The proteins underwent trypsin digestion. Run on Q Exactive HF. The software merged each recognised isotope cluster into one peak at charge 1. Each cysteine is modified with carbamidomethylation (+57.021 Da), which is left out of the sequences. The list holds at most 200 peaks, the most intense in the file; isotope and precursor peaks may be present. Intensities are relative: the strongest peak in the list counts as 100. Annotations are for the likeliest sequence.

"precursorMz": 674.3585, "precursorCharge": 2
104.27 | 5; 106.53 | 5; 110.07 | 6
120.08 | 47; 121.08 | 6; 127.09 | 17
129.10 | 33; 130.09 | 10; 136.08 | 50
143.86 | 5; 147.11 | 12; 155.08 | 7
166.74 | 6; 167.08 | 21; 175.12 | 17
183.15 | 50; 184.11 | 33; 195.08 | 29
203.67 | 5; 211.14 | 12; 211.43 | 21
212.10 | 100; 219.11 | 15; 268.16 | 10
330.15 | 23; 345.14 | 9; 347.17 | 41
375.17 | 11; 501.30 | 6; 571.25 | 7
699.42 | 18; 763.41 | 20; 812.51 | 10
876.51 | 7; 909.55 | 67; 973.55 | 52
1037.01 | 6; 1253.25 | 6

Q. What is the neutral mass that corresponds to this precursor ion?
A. (m/z − 1.00728) × 2 = 1346.702 Da.

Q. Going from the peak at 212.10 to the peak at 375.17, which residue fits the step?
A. They sit 163.07 apart, and that matches tyrosine (Y) (residue mass 163.06).

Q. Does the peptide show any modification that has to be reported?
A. Yes, report an acetaldehyde adduct on the N-terminus and oxidation on M8.

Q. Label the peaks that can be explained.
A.
a1 127.09
imm. Y 136.08
b1 155.08
y1 175.12
internal PI-CO 183.15
a2 184.11
b2-NH3 195.08
internal PI 211.14
b2 212.10
internal PIG 268.16
a3 347.17
b3 375.17
y7-CH4SO 699.42
y7 763.41
y8 876.51
y9-CH4SO 909.55
y9 973.55

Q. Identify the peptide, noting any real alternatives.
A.
#1 (+26)-QGYPIGAM(ox)VTLR, probable, 85%

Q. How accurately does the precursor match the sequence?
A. Calc. m/z 674.3581, error +0.6 ppm.

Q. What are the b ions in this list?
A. b1, b2 and b3.